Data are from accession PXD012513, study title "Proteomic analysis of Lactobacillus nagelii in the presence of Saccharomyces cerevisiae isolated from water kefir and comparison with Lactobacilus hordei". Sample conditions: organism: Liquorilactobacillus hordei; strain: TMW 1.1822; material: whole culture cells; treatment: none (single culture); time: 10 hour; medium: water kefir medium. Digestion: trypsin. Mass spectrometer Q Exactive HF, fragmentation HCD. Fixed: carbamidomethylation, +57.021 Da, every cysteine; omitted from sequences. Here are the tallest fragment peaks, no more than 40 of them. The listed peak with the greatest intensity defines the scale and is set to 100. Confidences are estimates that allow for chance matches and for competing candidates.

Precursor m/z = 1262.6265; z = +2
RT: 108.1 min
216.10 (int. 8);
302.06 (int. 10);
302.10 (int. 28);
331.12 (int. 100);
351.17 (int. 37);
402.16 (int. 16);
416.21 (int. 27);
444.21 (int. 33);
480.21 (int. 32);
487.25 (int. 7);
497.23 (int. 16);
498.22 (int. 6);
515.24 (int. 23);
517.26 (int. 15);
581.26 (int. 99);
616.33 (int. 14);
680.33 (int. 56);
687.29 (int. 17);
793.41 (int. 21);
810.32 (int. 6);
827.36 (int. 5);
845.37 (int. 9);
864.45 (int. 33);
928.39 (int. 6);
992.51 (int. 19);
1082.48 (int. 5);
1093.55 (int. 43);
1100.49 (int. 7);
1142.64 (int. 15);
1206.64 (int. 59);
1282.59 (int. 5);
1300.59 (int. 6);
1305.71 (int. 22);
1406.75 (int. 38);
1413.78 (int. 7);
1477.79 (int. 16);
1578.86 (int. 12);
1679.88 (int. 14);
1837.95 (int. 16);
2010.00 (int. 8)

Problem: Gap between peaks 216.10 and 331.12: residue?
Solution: Measured gap 115.02 versus residue mass 115.03: a match to aspartate (D).

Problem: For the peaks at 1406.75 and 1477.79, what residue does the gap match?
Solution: A difference of 71.04 is observed; it matches alanine (A), residue mass 71.04.

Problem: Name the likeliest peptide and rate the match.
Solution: TNDIAGDGTTTATVLTQAIVTEGM[+15.9949]K, probability 0.99

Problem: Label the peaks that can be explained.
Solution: 351.17 y3, 480.21 y4, 581.26 y5, 680.33 y6, 793.41 y7, 864.45 y8, 992.51 y9, 1093.55 y10, 1206.64 y11, 1305.71 y12, 1406.75 y13, 1477.79 y14, 1578.86 y15, 1679.88 y16, 1837.95 y18, 2010.00 y20, 216.10 b2, 331.12 b3, 444.21 b4, 515.24 b5, 687.29 b7, 845.37 b9, 517.26 y5-CH4SO, 616.33 y6-CH4SO, 1142.64 y11-CH4SO, 497.23 b5-H2O, 498.22 b5-NH3, 827.36 b9-H2O, 928.39 b10-H2O, 1100.49 b12-H2O, 1300.59 b14-H2O, 416.21 a4, 487.25 a5

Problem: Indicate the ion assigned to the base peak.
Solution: Ion: b3. m/z: 331.12. Corresponds to the first 3 residues (TND), charge 1+.